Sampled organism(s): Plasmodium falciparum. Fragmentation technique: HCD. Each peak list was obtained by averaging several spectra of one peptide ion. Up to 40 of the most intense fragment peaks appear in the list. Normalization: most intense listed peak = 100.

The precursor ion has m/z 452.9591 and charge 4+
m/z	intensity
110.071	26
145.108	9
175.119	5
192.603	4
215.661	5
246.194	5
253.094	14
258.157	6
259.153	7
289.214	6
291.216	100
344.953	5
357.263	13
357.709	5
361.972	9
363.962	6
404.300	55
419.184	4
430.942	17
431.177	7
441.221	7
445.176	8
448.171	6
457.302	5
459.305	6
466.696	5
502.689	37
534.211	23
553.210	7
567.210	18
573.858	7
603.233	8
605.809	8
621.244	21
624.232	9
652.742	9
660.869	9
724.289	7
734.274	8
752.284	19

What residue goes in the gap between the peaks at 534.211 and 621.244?
The residue matching the gap of 87.033 is serine (S), residue mass 87.032.

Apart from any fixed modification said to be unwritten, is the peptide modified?
Yes. Modification(s): an iTRAQ 4-plex tag on the N-terminus, carbamidomethylation on C2 and an iTRAQ 4-plex tag on K13.

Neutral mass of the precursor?
1807.807 Da, which is the difference m/z − 1.00728 multiplied by 4.

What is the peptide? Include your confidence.
(+144.10)-NC(+57.02)DSMHDENGTLK(+144.10)
ID confidence: 0.99

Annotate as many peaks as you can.
291.216 y1, 404.300 y2, 259.153 b1, 419.184 b2, 534.211 b3, 621.244 b4, 752.284 b5, 445.176 b6(2+), 502.689 b7(2+), 567.210 b8(2+), 624.232 b9(2+), 652.742 b10(2+), 603.233 b4-H2O, 734.274 b5-H2O, 724.289 a5, 253.094 int. HD, 110.071 imm. H, 145.108 whole tag

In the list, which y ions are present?
y1 and y2.

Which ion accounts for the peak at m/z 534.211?
The annotation at m/z 534.211 is b3, which stands for the first 3 residues (NCD), charge 1+.